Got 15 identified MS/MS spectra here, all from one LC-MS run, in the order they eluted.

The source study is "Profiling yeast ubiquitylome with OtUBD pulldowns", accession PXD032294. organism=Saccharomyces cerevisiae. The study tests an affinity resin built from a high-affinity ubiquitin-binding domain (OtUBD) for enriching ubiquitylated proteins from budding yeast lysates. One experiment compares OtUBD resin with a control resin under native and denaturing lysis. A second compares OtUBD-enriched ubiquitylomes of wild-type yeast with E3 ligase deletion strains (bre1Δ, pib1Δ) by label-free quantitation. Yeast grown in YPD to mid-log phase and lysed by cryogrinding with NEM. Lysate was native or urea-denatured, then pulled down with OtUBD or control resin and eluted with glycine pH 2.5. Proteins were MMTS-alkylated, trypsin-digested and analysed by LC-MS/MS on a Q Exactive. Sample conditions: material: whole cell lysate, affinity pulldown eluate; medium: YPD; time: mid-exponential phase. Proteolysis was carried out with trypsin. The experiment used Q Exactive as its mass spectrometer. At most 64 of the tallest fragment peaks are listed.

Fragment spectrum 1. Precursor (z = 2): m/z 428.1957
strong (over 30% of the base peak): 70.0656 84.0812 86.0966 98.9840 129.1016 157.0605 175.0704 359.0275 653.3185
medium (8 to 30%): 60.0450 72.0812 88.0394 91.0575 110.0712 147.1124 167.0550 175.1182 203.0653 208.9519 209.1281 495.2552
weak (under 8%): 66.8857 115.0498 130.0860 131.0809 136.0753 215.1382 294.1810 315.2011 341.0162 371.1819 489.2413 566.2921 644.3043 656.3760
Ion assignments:
84.0812  Imm-K-NH3
129.1016  y1-H2O
175.0704  a2
653.3185  y6
203.0653  b2
60.0450  a1
495.2552  y4
147.1124  y1
88.0394  Imm-D
566.2921  y5
130.0860  y1-NH3
294.1810  y2
Candidate: SDSASNFK (very strong, 99%)
Mods: none
Backbone bonds with an ion: 5 of 7
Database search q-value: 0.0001
From protein: AP-1 accessory protein LAA1 (LAA1, P39526)
Protein positions: 428-435

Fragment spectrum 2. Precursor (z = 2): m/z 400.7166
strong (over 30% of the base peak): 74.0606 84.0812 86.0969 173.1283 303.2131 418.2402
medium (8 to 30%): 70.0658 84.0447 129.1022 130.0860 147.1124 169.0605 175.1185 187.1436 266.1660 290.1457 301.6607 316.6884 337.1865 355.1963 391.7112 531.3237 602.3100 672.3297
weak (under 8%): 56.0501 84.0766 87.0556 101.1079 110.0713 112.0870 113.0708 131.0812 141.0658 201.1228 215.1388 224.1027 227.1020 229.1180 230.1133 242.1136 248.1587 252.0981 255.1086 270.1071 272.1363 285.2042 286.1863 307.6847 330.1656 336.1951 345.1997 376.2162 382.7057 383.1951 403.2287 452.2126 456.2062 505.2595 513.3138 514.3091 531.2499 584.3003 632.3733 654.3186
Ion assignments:
86.0969  Imm-L/I
418.2402  y3
303.2131  y2
84.0812  Imm-K-NH3
74.0606  Imm-T
531.3237  y4
129.1022  y1-H2O
391.7112  precursor-H2O^2+
266.1660  y4^2+
147.1124  y1
169.0605  b2
187.1436  TL-CO internal
355.1963  a4
130.0860  y1-NH3
84.0447  a1
316.6884  y5^2+
270.1071  b3
345.1997  y6^2+
201.1228  LD-CO internal
513.3138  y4-H2O
654.3186  b6
286.1863  y2-NH3
383.1951  b4
141.0658  a2
307.6847  y5-H2O^2+
112.0870  Imm-R-NH3
229.1180  LD internal
242.1136  a3
632.3733  y5
101.1079  Imm-K
336.1951  y6-H2O^2+
285.2042  y2-H2O
272.1363  DR internal
215.1388  TL internal
330.1656  TLD internal
252.0981  b3-H2O
Candidate: [Gln->pyro-Glu]-QGTLDRK (very strong, 99%)
Mods: cyclisation to pyroglutamate on the N-terminus
Backbone bonds with an ion: 6 of 6
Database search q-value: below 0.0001
From protein: ADP,ATP carrier protein 2 (PET9, P18239)
Protein positions: 60-66

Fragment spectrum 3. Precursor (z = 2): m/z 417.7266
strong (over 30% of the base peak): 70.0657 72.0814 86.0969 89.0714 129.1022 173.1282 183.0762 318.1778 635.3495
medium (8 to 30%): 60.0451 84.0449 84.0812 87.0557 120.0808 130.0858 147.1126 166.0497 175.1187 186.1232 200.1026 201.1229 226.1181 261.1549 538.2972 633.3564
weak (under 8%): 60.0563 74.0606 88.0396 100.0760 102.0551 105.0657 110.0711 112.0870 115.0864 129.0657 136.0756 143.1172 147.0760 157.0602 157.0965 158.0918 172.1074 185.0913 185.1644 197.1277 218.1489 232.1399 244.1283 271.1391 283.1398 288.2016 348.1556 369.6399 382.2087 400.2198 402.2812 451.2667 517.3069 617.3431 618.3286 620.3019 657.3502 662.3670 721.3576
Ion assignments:
86.0969  Imm-L/I
635.3495  y5
70.0657  Imm-P
318.1778  y5^2+
183.0762  b2-NH3
200.1026  b2
175.1187  y1
60.0451  Imm-S
538.2972  y4
84.0449  Imm-Q-NH3
226.1181  QP internal
451.2667  y3
172.1074  a2
348.1556  PSY internal
157.0965  PS-CO internal
618.3286  y5-NH3
136.0756  Imm-Y
112.0870  Imm-R-NH3
288.2016  y2
185.0913  PS internal
158.0918  y1-NH3
382.2087  y6^2+
617.3431  y5-H2O
Candidate: AQPSYIR (very strong, 99%)
Mods: none
Backbone bonds with an ion: 6 of 6
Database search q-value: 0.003
From protein: Myosin-5 (MYO5, Q04439)
Protein positions: 598-604

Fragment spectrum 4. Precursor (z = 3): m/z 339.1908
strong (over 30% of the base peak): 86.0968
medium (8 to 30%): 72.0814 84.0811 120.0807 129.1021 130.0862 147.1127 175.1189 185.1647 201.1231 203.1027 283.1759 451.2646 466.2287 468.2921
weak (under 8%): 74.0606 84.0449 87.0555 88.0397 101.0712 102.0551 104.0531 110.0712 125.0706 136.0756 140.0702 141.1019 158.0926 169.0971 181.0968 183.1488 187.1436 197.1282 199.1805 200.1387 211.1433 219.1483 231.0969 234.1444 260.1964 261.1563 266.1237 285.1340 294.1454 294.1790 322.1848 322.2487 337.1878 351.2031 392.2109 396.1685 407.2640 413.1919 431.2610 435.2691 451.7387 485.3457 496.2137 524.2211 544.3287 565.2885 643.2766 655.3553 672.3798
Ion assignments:
86.0968  Imm-L/I
84.0811  Imm-K-NH3
129.1021  y1-H2O
147.1127  y1
120.0807  Imm-F
130.0862  y1-NH3
203.1027  TE-CO internal
84.0449  Imm-E-H2O
110.0712  Imm-H
74.0606  y1^2+
101.0712  Imm-Q
285.1340  HF internal
260.1964  y2
392.2109  y6-H2O^2+
407.2640  y3
187.1436  a2
413.1919  QHF internal
231.0969  TE internal
655.3553  y5-NH3
197.1282  b2-H2O
672.3798  y5
102.0551  Imm-E
496.2137  TEQH internal
451.7387  y7^2+
544.3287  y4
266.1237  QH internal
Candidate: ITEQHFIK (very strong, 99%)
Mods: none
Backbone bonds with an ion: 6 of 7
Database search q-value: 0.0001
From protein: Peroxisomal biogenesis factor 3 (PEX3, P28795)
Protein positions: 50-57

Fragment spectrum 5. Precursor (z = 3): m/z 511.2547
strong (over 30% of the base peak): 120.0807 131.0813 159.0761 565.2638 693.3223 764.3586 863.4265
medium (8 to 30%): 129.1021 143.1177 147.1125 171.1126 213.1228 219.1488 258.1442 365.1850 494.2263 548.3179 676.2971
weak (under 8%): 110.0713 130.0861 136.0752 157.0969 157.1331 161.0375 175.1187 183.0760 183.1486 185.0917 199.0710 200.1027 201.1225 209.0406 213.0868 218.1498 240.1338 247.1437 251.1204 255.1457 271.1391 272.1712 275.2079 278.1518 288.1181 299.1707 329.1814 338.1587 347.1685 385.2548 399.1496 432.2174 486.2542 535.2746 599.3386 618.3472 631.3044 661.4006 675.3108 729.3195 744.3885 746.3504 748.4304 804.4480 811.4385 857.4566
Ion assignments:
693.3223  b12^2+
120.0807  Imm-F
129.1021  y1-H2O
219.1488  a2
147.1125  y1
535.2746  y9^2+
130.0861  y1-NH3
218.1498  y2
247.1437  b2
110.0713  Imm-H
201.1225  y2-NH3
857.4566  y7
Candidate: FVESPDFNHQIAK (strong, 90%)
Mods: none
Backbone bonds with an ion: 5 of 12
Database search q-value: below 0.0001
From protein: Serine/threonine-protein phosphatase 2A 56 kDa regulatory subunit delta isoform (RTS1, P38903)
Protein positions: 393-405

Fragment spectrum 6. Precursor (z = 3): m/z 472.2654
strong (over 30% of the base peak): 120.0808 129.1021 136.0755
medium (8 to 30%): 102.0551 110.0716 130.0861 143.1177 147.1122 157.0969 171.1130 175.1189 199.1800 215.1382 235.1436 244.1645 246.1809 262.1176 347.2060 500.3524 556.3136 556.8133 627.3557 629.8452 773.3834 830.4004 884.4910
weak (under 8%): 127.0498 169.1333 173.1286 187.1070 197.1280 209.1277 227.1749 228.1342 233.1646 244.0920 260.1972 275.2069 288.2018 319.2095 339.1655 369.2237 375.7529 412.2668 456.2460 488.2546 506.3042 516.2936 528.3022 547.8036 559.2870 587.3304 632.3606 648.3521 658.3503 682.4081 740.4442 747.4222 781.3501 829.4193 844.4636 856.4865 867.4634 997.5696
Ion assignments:
129.1021  a2
120.0808  Imm-F
147.1122  y1
884.4910  y8
110.0716  Imm-H
130.0861  y1-NH3
157.0969  b2
262.1176  FGG internal
215.1382  LT internal
143.1177  GL-CO internal
556.8133  y11^2+ isotope
629.8452  y12^2+
627.3557  y5
171.1130  GL internal
556.3136  y11^2+
740.4442  y6
197.1280  LT-H2O internal
228.1342  GGL internal
275.2069  y2
867.4634  y8-NH3
997.5696  y9
547.8036  y11-NH3^2+
412.2668  y3
Candidate: GVFGGLGSLTNHKK (very strong, 99%)
Mods: none
Backbone bonds with an ion: 9 of 13
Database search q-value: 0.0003
From protein: Tricalbin-1 (TCB1, Q12466)
Protein positions: 1162-1175

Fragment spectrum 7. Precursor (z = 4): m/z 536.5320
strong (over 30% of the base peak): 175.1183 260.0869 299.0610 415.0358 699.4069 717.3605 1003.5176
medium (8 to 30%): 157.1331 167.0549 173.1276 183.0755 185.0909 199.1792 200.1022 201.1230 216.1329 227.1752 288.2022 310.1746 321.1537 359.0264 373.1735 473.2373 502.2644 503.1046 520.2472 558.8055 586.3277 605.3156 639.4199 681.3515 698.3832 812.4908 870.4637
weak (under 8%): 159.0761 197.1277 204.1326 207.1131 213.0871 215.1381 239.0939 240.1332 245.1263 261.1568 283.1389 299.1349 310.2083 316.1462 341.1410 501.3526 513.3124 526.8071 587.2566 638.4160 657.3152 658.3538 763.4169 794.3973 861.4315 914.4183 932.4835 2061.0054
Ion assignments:
717.3605  y5
1003.5176  y8
310.1746  y2
473.2373  y3
200.1022  b2
558.8055  y9^2+
502.2644  y8^2+
183.0755  b2-NH3
932.4835  y7
657.3152  b6
914.4183  b8
Candidate: AQKEAEEQLIASKPFYYK (very strong, 99%)
Mods: none
Backbone bonds with an ion: 9 of 17
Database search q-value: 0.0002
From protein: S-adenosylmethionine permease SAM3 (SAM3, Q08986)
Protein positions: 564-581

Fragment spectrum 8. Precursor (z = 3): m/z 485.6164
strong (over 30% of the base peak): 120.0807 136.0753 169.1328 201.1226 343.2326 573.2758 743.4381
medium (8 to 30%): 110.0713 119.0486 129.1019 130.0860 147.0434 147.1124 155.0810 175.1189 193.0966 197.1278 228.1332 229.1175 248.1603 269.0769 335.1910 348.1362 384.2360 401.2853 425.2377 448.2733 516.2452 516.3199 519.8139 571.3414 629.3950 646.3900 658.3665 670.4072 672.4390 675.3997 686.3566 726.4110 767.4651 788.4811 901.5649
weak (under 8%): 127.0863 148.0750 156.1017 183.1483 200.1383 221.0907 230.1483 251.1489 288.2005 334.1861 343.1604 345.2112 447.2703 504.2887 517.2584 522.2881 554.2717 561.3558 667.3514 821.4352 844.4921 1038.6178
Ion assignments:
136.0753  Imm-Y
658.3665  y6-NH3
147.1124  y1
129.1019  y1-H2O
788.4811  y7
110.0713  Imm-H
335.1910  y3
675.3997  y6
901.5649  y8
130.0860  y1-NH3
646.3900  y12^2+
248.1603  y2
519.8139  y9^2+
448.2733  y4
193.0966  a2
1038.6178  y9
334.1861  b6^2+
504.2887  b9^2+
221.0907  b2
447.2703  PVHI internal
561.3558  y5
667.3514  b6
554.2717  b5
230.1483  y2-H2O
Candidate: YGPVHIINLLSTK (very strong, 99%)
Mods: none
Backbone bonds with an ion: 11 of 12
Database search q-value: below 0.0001
From protein: Polyphosphatidylinositol phosphatase INP52 (INP52, P50942)
Protein positions: 351-363
Probable co-eluting peptide: RFPDGIPVLDPVK, 3+, precursor 484.95. Ions: y3 343.2326, y5 571.3414, b5 573.2758, y6 670.4072, b6 686.3566, y7 767.4651

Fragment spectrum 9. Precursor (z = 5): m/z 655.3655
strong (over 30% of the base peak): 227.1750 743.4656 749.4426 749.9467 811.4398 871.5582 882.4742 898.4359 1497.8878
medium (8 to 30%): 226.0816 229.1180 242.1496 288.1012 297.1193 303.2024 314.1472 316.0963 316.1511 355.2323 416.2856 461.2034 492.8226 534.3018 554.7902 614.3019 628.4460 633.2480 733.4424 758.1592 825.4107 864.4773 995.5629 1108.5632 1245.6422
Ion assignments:
743.4656  y7
227.1750  b2
871.5582  y8
749.9467  y14^2+ isotope
749.4426  y14^2+
1497.8878  y14
314.1472  QNA internal
303.2024  y3
242.1496  IQ internal
416.2856  y4
492.8226  y9^2+
229.1180  ID internal
316.1511  SDL internal
355.2323  b3
Candidate: IIQNAQQTFHIDHTKPSDLTIKDIVLGVK (strong, 90%)
Mods: none
Backbone bonds with an ion: 8 of 28
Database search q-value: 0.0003
From protein: DNA-directed RNA polymerase II subunit RPB1 (RPO21, P04050)
Protein positions: 963-991

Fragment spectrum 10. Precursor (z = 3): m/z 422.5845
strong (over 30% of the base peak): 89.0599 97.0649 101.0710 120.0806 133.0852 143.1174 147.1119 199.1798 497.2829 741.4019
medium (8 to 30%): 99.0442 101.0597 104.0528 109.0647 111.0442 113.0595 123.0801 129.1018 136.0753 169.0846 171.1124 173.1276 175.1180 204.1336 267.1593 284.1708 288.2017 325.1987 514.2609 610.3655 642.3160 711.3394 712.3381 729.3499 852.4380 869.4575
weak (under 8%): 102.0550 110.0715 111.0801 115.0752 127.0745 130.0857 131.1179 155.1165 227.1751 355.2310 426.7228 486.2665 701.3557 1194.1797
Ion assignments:
143.1174  a2
147.1119  y1
497.2829  y5
101.0710  Imm-Q
741.4019  y7
129.1018  y1-H2O
171.1124  b2
610.3655  y6
284.1708  y2
852.4380  y8-NH3
869.4575  y8
104.0528  Imm-M
426.7228  y8-NH3^2+
110.0715  Imm-H
355.2310  LLQ internal
130.0857  y1-NH3
Candidate: GILLQMLGGVHK (very strong, 99%)
Mods: none
Backbone bonds with an ion: 7 of 11
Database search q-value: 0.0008
From protein: DNA replication licensing factor MCM6 (MCM6, P53091)
Protein positions: 546-557

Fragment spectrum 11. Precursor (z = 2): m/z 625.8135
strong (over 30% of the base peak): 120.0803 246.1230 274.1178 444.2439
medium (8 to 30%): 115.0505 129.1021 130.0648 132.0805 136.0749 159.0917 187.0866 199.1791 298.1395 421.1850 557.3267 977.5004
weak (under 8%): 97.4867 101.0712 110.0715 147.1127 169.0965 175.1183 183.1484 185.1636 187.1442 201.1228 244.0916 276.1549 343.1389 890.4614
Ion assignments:
444.2439  y4
246.1230  a2
120.0803  Imm-F
274.1178  b2
129.1021  y1-H2O
977.5004  y8
557.3267  y5
421.1850  WSF internal
159.0917  Imm-W
298.1395  PAE internal
276.1549  y2
343.1389  b3-H2O
169.0965  PA internal
147.1127  y1
Candidate: SWSFWIPAEK (very strong, 99%)
Mods: none
Backbone bonds with an ion: 5 of 9
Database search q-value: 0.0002
From protein: Valine/tyrosine/tryptophan amino-acid permease 1 (TAT1, P38085)
Protein positions: 554-563

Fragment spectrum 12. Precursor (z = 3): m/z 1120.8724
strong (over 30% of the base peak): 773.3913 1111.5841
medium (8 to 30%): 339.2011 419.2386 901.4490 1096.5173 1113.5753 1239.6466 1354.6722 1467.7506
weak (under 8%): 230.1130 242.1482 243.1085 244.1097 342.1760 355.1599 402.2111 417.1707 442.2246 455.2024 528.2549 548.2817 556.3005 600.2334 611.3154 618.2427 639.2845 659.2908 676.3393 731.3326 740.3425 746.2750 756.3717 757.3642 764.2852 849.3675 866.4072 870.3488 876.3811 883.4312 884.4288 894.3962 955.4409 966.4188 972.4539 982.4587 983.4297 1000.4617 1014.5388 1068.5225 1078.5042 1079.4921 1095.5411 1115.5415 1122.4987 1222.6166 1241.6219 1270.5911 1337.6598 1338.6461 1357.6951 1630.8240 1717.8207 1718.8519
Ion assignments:
773.3913  y6
1111.5841  y9
419.2386  y3
901.4490  y7
1354.6722  y11
339.2011  QPI internal
1239.6466  y10
1467.7506  y12
1096.5173  b9-NH3
983.4297  b8-NH3
1222.6166  y10-NH3
548.2817  y4
1014.5388  y8
884.4288  y7-NH3
244.1097  b2
1630.8240  y13
1000.4617  b8
659.2908  b5
1095.5411  b9-H2O
870.3488  b7-NH3
355.1599  PQE internal
230.1130  TQ internal
676.3393  y5
611.3154  y10-H2O^2+
442.2246  y7-H2O^2+
1337.6598  y11-NH3
455.2024  b4-H2O
756.3717  y6-NH3
402.2111  y3-NH3
243.1085  NQ internal
883.4312  y7-H2O
982.4587  b8-H2O
342.1760  NNL internal
556.3005  y9^2+
242.1482  IQ internal
528.2549  WNNL internal
417.1707  SSNQ internal
1270.5911  b11-NH3
Candidate: GWTQWNNLISSNQNSYIDQPIQPQEPFR (very strong, 99%)
Mods: none
Backbone bonds with an ion: 14 of 27
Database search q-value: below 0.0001
From protein: Post-transcriptional regulator MKT1 (MKT1, P40850)
Protein positions: 133-160

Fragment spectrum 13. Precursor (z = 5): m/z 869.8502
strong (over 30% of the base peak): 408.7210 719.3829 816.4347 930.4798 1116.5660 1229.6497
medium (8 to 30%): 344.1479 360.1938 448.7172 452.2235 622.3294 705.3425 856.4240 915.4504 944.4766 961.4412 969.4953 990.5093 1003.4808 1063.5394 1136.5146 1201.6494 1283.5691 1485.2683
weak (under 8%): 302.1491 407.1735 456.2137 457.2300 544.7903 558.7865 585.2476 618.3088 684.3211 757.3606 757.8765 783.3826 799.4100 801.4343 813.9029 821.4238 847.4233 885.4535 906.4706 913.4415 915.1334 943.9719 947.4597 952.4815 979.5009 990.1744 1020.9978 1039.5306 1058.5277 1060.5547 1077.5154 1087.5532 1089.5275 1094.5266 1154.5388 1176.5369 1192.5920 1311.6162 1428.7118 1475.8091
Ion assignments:
816.4347  y8
408.7210  y8^2+
719.3829  y7
1229.6497  b10
1116.5660  b9
930.4798  y9
990.5093  b25^3+ isotope
969.4953  b8
360.1938  y7^2+
622.3294  y6
1201.6494  a10
452.2235  y4
990.1744  b25^3+
952.4815  b24^3+
1058.5277  y10
1039.5306  y28^3+
684.3211  PETQEV internal
799.4100  y8-NH3
457.2300  b4
585.2476  PETQE internal
913.4415  y9-NH3
558.7865  b9^2+
Candidate: LLDDNRELFIPETQEVVHPHPDFLLFATQNPPGIYGGR (strong, 90%)
Mods: none
Backbone bonds with an ion: 12 of 37
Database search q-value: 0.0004
From protein: Midasin (MDN1, Q12019)
Protein positions: 1166-1203

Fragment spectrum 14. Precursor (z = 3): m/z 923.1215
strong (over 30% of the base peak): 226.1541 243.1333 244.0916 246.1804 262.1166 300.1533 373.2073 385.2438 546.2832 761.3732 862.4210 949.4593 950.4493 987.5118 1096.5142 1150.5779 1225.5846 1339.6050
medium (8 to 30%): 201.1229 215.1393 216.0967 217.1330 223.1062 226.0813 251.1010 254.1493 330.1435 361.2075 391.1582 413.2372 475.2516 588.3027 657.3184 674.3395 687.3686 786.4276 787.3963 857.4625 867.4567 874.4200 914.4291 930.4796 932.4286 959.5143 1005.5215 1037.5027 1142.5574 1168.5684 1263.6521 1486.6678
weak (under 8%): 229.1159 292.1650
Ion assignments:
949.4593  y9
1096.5142  y10
300.1533  b3
761.3732  y7
862.4210  y8
243.1333  b2
546.2832  y5
1150.5779  b11-H2O
246.1804  y2
987.5118  b10-H2O
385.2438  a4
1225.5846  y11
1339.6050  y12
262.1166  FN internal
244.0916  NE internal
1486.6678  y13
787.3963  b8-H2O
1168.5684  b11
215.1393  a2
391.1582  FNE internal
674.3395  y6
932.4286  y9-NH3
226.0813  NE-H2O internal
251.1010  SY internal
1263.6521  b12-H2O
361.2075  y3
216.0967  SQ internal
475.2516  y4
1005.5215  b10
413.2372  b4
223.1062  SY-CO internal
657.3184  y6-NH3
201.1229  LS internal
Candidate: IEGIFSGTLSYIFNEFSTSQANDVK (very strong, 99%)
Mods: none
Backbone bonds with an ion: 17 of 24
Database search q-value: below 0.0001
From protein: Homoserine dehydrogenase (HOM6, P31116)
Protein positions: 169-193

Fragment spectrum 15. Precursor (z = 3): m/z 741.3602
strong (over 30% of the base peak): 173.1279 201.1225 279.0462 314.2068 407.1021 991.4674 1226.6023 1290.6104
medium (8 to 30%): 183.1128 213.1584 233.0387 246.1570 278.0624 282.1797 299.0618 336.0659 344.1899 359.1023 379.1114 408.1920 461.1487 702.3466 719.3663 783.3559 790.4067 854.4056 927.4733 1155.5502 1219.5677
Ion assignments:
407.1021  b4
314.2068  TVL internal
991.4674  y8
1290.6104  y11
790.4067  y7-CH4SO
408.1920  y3
278.0624  b3
719.3663  y6-CH4SO
854.4056  y7
702.3466  y12^2+
1219.5677  y10
379.1114  a4
336.0659  GC[Methylthio]E internal
783.3559  y6
344.1899  y3-CH4SO
Candidate: AGC[Methylthio]EVTVLLADLHAFLDNM[Oxidation]K (strong, 90%)
Mods: methylthio (MMTS) blocking on C3 and oxidation on M19
Backbone bonds with an ion: 9 of 19
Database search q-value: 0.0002
From protein: Tyrosine--tRNA ligase, cytoplasmic (TYS1, P36421)
Protein positions: 69-88